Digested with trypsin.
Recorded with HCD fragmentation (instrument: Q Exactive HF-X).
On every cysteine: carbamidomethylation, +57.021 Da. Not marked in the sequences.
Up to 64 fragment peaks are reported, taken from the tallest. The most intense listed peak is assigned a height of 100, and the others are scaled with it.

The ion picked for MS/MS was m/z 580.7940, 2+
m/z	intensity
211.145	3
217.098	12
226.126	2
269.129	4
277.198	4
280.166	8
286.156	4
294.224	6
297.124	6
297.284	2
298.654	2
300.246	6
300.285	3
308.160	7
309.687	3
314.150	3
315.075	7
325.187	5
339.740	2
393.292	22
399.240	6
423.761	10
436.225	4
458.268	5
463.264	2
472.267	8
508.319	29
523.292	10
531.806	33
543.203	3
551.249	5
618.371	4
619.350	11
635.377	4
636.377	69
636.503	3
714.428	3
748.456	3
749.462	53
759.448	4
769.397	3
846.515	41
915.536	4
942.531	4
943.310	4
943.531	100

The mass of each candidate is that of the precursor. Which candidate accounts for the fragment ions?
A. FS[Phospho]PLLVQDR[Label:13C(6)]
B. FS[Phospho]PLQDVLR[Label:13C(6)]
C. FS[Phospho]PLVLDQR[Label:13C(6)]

The answer is B.

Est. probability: 99%
Peaks accounted for: 294.22 [y2]; 393.29 [y3]; 508.32 [y4]; 636.38 [y5]; 749.46 [y6]; 846.52 [y7]; 423.76 [y7++]; 315.08 [b2]; 277.20 [y2-NH3]; 618.37 [y5-H2O]; 619.35 [y5-NH3]; 309.69 [y5-H2O++]; 915.54 [y8-H3PO4]; 458.27 [y8-H3PO4++]; 217.10 [b2-H3PO4]; 314.15 [b3-H3PO4]; 531.81 [prec-H3PO4++]; 211.15 [internal PL]